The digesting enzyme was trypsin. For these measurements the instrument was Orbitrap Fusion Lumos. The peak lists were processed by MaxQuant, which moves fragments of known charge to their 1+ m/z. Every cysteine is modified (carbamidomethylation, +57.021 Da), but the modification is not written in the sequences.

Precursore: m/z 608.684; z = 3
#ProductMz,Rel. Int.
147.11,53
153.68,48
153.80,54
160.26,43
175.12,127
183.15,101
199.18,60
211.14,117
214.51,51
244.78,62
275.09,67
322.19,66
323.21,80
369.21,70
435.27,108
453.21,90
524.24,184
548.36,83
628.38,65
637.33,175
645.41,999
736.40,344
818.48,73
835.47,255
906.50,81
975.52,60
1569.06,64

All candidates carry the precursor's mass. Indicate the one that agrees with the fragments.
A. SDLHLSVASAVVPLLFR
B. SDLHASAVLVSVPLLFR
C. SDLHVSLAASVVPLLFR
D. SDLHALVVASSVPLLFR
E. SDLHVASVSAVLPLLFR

Answer: D (SDLHALVVASSVPLLFR).

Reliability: very strong
Labelled peaks:
  175.12 y1
  322.19 y2
  435.27 y3
  548.36 y4
  645.41 y5
  323.21 y5++
  453.21 b4
  524.24 b5
  637.33 b6
  736.40 b7
  835.47 b8
  906.50 b9
  628.38 y5-NH3
  975.52 b10-H2O
  183.15 int. PL-CO
  211.14 int. PL